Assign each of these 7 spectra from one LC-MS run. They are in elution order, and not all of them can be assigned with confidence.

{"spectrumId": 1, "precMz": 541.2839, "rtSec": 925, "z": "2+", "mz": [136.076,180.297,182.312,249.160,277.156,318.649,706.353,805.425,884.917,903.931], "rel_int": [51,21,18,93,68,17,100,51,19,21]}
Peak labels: 706.353 y6, 805.425 y7, 277.156 b2, 249.160 a2, 136.076 Imm-Y
Top candidate: YIVPNAYNK [90%]
Elemental formula: C51H76N12O14
Calculated monoisotopic mass: 1080.5604 Da

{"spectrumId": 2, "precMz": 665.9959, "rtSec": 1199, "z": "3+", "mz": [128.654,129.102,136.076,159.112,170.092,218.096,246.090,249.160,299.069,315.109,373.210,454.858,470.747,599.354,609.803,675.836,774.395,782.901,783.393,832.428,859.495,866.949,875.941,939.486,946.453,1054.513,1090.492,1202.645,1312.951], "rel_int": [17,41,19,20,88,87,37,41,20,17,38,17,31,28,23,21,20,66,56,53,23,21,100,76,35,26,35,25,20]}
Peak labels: 373.210 y3, 859.495 y7, 1202.645 y10, 782.901 y13++, 832.428 y14++, 875.941 y15++, 246.090 b2, 129.102 y1-H2O, 774.395 y13-NH3++, 866.949 y15-H2O++, 315.109 b3-H2O, 218.096 a2
Top candidate: NMSVNTFDEVTKKEPEK [90%]
Elemental formula: C85H138N22O31S
Calculated monoisotopic mass: 1994.9619 Da

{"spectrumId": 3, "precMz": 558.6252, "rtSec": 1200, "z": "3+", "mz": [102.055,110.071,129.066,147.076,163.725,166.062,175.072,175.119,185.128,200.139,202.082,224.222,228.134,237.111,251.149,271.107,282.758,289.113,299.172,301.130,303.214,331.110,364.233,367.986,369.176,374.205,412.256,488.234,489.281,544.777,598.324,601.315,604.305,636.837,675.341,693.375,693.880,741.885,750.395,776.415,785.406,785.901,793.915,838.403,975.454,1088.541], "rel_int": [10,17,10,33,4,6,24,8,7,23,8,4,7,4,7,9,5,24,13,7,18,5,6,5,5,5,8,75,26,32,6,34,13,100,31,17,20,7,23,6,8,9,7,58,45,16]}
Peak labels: 175.119 y1, 303.214 y2, 489.281 y4, 604.305 y5, 675.341 y6, 838.403 y7, 975.454 y8, 488.234 y8++, 1088.541 y9, 544.777 y9++, 601.315 y10++, 636.837 y11++, 693.375 y12++, 750.395 y13++, 793.915 y14++, 175.072 b2, 289.113 b3, 741.885 y13-NH3++, 785.406 y14-NH3++, 271.107 b3-H2O, 147.076 a2, 185.128 internal-IA, 200.139 internal-NI-CO, 202.082 internal-SN, 228.134 internal-NI, 251.149 internal-IH, 299.172 internal-NIA, 301.130 internal-HY, 364.233 internal-LIH, 412.256 internal-NIAL, 102.055 Imm-E, 110.071 Imm-H, 693.880 y12++ isotope, 785.901 y14-NH3++ isotope
Top candidate: SSNIALIHYADGEKR [99%]
Elemental formula: C72H116N22O24
Calculated monoisotopic mass: 1672.8533 Da

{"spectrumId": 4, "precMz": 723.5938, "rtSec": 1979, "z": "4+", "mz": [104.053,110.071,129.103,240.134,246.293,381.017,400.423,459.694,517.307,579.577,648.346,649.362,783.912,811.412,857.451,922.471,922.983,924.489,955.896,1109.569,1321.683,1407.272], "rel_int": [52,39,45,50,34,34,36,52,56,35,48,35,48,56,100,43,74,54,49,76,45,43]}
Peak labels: 517.307 y4, 648.346 y5, 811.412 y6, 924.489 y7, 1109.569 y9, 783.912 y13++, 857.451 y14++, 459.694 b7++, 104.053 Imm-M, 110.071 Imm-H
Top candidate: HYKDMQDMEFTVEKGQLYMLQTR [90%]
Elemental formula: C126H195N33O39S3
Calculated monoisotopic mass: 2890.3452 Da

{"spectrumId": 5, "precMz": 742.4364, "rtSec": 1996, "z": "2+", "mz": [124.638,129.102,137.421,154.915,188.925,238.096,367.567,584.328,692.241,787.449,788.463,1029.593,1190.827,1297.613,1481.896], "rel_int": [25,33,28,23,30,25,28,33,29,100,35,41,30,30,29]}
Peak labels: 787.449 y7, 1029.593 y9
Top candidate: KGGLVEIPMGLTLR [60%]

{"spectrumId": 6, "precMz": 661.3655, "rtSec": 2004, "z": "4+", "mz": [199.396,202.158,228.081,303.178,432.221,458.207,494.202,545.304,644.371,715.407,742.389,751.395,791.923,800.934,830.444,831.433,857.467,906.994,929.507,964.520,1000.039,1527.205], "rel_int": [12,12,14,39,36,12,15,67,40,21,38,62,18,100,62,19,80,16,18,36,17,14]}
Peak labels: 303.178 y3, 432.221 y4, 545.304 y5, 644.371 y6, 715.407 y7, 830.444 y8, 929.507 y9, 751.395 b15++, 800.934 b16++, 857.467 b17++, 906.994 b18++, 964.520 b19++, 1000.039 b20++, 742.389 b15-H2O++, 791.923 b16-H2O++
Top candidate: IVGIHGSPRPQGNSTVLVDAVLEGAR [90%]
Elemental formula: C114H192N36O36
Calculated monoisotopic mass: 2641.4300 Da

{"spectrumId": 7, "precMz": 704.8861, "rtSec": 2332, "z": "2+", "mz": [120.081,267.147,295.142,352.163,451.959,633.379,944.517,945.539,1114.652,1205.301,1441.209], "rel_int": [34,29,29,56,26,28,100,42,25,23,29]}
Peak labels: 944.517 y8, 295.142 b2, 352.163 b3, 267.147 a2, 120.081 Imm-F
Top candidate: FFGLPQSPQLFK [90%]
Elemental formula: C70H101N15O16
Calculated monoisotopic mass: 1407.7551 Da

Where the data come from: Species of origin: Eubacterium maltosivorans. Cell pellets were sonicated, reduced (DTT), denatured (urea), alkylated (acrylamide), cleaned up by PAC on speedbeads, trypsin-digested overnight; peptides analysed by nanoLC-MS/MS on an Orbitrap Exploris 480. Digestion protease: trypsin. Recorded with HCD fragmentation (instrument: Orbitrap Exploris 480).